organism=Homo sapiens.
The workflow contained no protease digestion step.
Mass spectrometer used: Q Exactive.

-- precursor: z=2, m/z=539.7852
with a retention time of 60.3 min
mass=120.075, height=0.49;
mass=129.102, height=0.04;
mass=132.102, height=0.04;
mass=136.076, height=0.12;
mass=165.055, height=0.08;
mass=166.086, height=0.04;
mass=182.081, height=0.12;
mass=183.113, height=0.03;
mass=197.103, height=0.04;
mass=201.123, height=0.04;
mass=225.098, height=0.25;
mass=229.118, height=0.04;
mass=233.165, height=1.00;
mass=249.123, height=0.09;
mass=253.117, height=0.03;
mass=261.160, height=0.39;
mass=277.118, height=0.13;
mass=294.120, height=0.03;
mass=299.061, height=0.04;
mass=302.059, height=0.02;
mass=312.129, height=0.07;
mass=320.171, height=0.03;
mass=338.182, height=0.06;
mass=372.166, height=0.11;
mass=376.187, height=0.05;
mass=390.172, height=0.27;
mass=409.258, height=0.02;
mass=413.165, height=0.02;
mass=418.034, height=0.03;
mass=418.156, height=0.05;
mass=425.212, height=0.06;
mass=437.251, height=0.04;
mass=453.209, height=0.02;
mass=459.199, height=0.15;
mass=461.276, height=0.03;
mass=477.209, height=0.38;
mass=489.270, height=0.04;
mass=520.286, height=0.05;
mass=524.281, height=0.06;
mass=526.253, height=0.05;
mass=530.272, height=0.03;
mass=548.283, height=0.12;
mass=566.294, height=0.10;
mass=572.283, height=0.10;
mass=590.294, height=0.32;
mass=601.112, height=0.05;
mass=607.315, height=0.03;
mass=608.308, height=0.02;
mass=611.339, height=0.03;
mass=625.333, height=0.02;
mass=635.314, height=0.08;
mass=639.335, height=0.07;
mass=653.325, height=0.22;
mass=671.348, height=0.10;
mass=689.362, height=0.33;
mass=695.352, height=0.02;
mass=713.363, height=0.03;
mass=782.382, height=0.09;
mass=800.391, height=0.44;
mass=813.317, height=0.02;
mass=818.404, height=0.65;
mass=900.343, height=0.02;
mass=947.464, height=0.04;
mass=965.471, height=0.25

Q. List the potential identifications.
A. LFEVISHSF (confidence 99%)

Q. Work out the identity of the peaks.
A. y1 at 166.086 | y2 at 253.117 | y4 at 477.209 | y5 at 590.294 | y6 at 689.362 | y7 at 818.404 | y8 at 965.471 | b2 at 261.160 | b4 at 489.270 | y3-H2O at 372.166 | y4-H2O at 459.199 | y5-H2O at 572.283 | y6-H2O at 671.348 | y7-H2O at 800.391 | y8-H2O at 947.464 | a2 at 233.165 | a4 at 461.276 | IS-H2O internal at 183.113 | SH-CO internal at 197.103 | IS internal at 201.123 | SH internal at 225.098 | EV internal at 229.118 | FE-CO internal at 249.123 | FE internal at 277.118 | SHS-H2O internal at 294.120 | SHS internal at 312.129 | ISH-H2O internal at 320.171 | ISH internal at 338.182 | FEV internal at 376.187 | ISHS internal at 425.212 | VISH internal at 437.251